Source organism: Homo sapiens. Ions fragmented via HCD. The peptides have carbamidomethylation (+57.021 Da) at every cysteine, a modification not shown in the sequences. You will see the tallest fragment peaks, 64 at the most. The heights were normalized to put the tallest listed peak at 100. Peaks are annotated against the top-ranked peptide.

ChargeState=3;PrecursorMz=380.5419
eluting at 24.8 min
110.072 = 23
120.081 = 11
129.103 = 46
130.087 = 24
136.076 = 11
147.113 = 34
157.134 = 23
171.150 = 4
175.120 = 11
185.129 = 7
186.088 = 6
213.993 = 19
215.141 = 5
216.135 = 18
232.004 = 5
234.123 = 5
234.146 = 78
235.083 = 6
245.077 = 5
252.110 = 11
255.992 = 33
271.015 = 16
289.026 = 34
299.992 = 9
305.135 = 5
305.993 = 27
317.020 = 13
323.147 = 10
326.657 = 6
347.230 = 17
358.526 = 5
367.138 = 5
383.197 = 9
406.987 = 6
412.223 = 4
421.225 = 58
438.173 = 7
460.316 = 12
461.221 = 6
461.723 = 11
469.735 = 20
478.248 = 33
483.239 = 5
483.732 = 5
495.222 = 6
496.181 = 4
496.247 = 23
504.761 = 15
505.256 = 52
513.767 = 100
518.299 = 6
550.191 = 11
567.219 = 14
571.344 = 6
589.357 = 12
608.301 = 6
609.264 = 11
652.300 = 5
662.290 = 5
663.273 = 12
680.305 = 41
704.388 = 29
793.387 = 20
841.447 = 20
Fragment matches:
147.11	y1
234.15	y2
347.23	y3
460.32	y4
589.36	y5
704.39	y6
841.45	y7
421.23	y7++
478.25	y8++
513.77	y9++
185.13	b2
680.31	b6
793.39	b7
129.10	y1-H2O
130.09	y1-NH3
216.14	y2-H2O
571.34	y5-H2O
412.22	y7-H2O++
469.74	y8-NH3++
504.76	y9-H2O++
505.26	y9-NH3++
662.29	b6-H2O
663.27	b6-NH3
157.13	a2
186.09	AN internal
245.08	DE internal
252.11	NH internal
323.15	ANH internal
367.14	NHD internal
438.17	ANHD internal
495.22	HDEL internal
496.18	NHDE internal
110.07	immonium H
Sequence: LANHDELISK (secure)
Backbone bonds with an ion: 9 of 9 | Order not shown by the fragments: none